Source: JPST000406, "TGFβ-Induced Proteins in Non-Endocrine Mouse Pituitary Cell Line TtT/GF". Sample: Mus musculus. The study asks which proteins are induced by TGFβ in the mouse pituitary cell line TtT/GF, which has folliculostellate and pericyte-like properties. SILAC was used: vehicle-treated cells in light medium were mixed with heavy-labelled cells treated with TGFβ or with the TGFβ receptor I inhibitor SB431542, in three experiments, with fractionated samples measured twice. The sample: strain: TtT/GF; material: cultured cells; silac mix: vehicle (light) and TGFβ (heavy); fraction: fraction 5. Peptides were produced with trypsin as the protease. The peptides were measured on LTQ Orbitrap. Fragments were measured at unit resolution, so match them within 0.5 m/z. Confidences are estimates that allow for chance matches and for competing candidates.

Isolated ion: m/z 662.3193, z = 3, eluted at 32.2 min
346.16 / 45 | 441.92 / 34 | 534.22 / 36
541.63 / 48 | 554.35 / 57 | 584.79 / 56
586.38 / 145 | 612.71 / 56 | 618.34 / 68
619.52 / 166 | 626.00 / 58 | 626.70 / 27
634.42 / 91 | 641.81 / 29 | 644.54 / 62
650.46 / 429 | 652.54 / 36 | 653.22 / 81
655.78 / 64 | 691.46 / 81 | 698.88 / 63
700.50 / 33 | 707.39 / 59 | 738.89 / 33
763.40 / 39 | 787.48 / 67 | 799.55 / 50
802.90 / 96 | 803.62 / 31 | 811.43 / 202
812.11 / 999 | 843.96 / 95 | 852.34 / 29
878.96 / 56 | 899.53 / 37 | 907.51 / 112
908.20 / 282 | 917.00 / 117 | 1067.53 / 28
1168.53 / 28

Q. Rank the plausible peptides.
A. EVK[Label:13C(6)]PEEVTC[Carbamidomethyl]SEHC[Carbamidomethyl]LQK[Label:13C(6)] - almost certain, 99%

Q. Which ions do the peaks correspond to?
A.
- 534.22: y8^2
- 554.35: y4
- 584.79: y9^2
- 586.38: y14^3
- 619.52: y15^3
- 634.42: y10^2
- 691.46: y5
- 698.88: y11^2
- 700.50: b6-H2O
- 707.39: b12-H2O^2
- 763.40: y12^2
- 787.48: b13-H2O^2
- 799.55: b7-H2O
- 802.90: y13-H2O^2
- 812.11: y13^2
- 843.96: b14-H2O^2
- 878.96: y14^2
- 907.51: y7
- 908.20: b15-H2O^2
- 917.00: b15^2
- 1067.53: y8
- 1168.53: y9

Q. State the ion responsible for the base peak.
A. For m/z 812.11, the assignment is y13^2: the last 13 residues (PEEVTCSEHCLQK), charge 2+.

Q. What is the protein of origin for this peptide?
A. Mitochondrial import inner membrane translocase subunit Tim9 (Timm9, Q9WV98), residues 40 to 55.

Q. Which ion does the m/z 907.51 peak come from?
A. What appears at m/z 907.51 is y7, namely the last 7 residues (SEHCLQK), charge 1+.

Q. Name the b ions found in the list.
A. b15.